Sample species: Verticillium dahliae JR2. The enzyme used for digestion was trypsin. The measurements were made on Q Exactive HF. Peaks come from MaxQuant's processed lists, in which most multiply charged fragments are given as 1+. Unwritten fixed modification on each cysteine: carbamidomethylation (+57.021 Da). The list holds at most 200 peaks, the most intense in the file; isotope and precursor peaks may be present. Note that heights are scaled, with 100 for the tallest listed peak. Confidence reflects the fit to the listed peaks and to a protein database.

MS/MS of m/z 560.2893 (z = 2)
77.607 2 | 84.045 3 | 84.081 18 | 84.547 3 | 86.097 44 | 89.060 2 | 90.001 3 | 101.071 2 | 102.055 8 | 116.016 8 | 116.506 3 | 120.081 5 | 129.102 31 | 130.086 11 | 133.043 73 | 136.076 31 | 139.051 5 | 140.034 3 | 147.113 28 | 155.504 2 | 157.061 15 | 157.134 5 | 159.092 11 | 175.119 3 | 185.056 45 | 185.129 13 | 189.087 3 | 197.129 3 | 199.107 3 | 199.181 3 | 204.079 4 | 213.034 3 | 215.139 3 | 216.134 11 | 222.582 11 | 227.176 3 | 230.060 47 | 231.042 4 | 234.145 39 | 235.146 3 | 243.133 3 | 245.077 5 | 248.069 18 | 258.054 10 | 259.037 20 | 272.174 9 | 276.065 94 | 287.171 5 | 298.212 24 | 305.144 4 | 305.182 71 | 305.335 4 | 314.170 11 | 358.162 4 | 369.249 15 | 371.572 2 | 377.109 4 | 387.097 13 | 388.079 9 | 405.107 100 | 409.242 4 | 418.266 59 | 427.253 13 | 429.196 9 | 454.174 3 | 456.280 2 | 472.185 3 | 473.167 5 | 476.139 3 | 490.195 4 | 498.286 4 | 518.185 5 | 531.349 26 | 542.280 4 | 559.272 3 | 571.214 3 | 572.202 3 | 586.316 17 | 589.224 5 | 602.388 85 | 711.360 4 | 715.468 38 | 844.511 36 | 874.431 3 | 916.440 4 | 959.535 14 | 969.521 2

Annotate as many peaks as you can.
84.045: E-18 immonium
84.081: K-17 immonium
86.097: L/I immonium
102.055: E immonium
129.102: y1-18
130.086: y1-17
133.043: a1
147.113: y1
157.134: int. IA-28
185.129: int. IA
199.181: int. II-28
215.139: int. EI-28
216.134: y2-18
227.176: int. II
234.145: y2
235.146: y2 iso1
243.133: int. EI
245.077: int. DE
248.069: a2
258.054: b2-18
276.065: b2
287.171: y3-18
298.212: int. IAI
305.182: y3
314.170: int. EIA
358.162: int. DEI
369.249: int. AIIA
377.109: a3
387.097: b3-18
405.107: b3
418.266: y4
427.253: int. EIAI
429.196: int. DEIA
490.195: a4
518.185: b4
531.349: y5
571.214: b5-18
589.224: b5
602.388: y6
715.468: y7
844.511: y8
959.535: y9

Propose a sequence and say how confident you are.
* CDEIAIIASK - secure, 99%